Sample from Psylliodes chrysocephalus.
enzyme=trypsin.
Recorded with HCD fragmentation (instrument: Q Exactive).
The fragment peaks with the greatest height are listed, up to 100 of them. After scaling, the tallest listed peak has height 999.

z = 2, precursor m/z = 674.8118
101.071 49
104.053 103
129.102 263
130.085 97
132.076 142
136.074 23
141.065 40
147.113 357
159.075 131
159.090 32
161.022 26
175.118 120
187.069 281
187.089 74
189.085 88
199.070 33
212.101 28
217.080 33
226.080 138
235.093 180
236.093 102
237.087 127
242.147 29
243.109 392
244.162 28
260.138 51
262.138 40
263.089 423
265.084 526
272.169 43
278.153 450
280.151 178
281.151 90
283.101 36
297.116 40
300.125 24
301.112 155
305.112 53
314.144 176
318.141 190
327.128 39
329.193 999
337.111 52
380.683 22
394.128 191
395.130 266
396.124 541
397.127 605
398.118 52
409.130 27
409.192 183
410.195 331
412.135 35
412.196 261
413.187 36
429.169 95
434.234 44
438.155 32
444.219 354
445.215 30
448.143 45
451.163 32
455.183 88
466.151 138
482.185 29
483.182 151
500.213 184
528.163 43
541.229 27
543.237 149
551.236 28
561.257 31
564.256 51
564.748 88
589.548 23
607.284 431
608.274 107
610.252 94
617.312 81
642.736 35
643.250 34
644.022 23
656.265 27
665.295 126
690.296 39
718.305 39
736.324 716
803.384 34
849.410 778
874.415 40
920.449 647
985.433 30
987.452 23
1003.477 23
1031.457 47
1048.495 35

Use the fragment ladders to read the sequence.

The precursor ion (m/z 674.8118, charge 2+) has a neutral mass of 1347.609 Da.

y ladder from the C-terminus, baseline water + proton = 19.018:
y1 175.118: +156.100 = R
y2 272.169: +97.051 = P
y3 329.193: +57.024 = G
y4 444.219: +115.026 = a gap consistent with D
y5 607.284: +163.065 = Y
y6 736.324: +129.040 = E
y7 849.410: +113.086 = L/I
y8 920.449: +71.039 = A
y9 1048.495: +128.046 = Q
Interval from the last y ion to the full peptide (MH+): 300.12 = maybe H + Y, or N + W; order not shown

Here is the b series, read from the N-terminus and starting from a proton (1.007):
b? 187.069: +186.062 = maybe W, or A + D, or E + G; order not shown
b? 301.112: +114.043 = N
b? 429.169: +128.057 = Q
b? 500.213: +71.044 = A

These steps get as far as <186.062>NQALEY<115.026>GPR, leaving the gaps open. Read L as L or I.

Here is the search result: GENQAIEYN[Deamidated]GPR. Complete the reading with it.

Gap 186.062 -> GE (186.064)
Gap 115.026 -> N[Deamidated] (115.027)
The whole peptide comes to 1347.606 Da, against 1347.609 measured.

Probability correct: 0.99
Fragment assignments: 101.07 imm Q, 136.07 imm Y, 159.08 a(2), 175.12 y(1), 187.07 b(2), 272.17 y(2), 283.10 b(3)-H2O, 301.11 b(3), 314.14 internal NQA, 329.19 y(3), 429.17 b(4), 444.22 y(4), 483.18 b(5)-NH3, 500.21 b(5), 607.28 y(5), 718.31 y(6)-H2O, 736.32 y(6), 849.41 y(7), 920.45 y(8), 1048.50 y(9)